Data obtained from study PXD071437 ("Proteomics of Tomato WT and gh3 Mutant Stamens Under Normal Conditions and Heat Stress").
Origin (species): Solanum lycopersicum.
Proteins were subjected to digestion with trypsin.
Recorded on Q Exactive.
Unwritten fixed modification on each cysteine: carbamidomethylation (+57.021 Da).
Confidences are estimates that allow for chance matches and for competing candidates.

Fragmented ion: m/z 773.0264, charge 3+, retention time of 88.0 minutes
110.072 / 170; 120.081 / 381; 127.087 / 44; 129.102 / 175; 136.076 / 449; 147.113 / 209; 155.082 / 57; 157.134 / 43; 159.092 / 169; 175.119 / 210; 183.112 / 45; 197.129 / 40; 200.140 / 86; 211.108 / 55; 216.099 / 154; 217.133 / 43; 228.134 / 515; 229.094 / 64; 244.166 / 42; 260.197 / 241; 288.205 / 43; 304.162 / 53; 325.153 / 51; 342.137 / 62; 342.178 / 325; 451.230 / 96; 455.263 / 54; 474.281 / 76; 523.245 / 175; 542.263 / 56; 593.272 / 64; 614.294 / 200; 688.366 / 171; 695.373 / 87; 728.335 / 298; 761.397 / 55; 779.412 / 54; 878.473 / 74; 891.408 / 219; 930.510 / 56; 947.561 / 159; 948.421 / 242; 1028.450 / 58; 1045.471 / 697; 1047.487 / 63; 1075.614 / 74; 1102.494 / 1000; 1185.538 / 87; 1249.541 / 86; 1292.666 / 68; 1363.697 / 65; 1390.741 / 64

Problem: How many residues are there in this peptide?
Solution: Number of residues: 20.

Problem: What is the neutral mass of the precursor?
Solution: In daltons, 2316.057, from (m/z − 1.00728) × 3.

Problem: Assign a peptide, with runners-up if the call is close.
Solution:
1) INNLEAWGGLM[+15.9949]GPGYNYFER | 0.99

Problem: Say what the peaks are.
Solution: 175.12 y_1, 304.16 y_2, 451.23 y_3, 614.29 y_4, 728.34 y_5, 891.41 y_6, 948.42 y_7, 1045.47 y_8, 523.25 y_8^2, 1102.49 y_9, 1249.54 y_10, 228.13 b_2, 342.18 b_3, 455.26 b_4, 1028.45 y_8-17, 1185.54 y_10-64, 211.11 b_2-17, 325.15 b_3-17, 200.14 a_2, 127.09 int(GP-28), 155.08 int(GP), 229.09 int(NN), 120.08 immonium F, 136.08 immonium Y, 159.09 immonium W

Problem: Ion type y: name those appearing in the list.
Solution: y1, y2, y3, y4, y5, y6, y7, y8, y9 and y10.

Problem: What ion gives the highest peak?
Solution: You are looking at y_9 at m/z 1102.494, which corresponds to the last 9 residues (GPGYNYFER), charge 1+.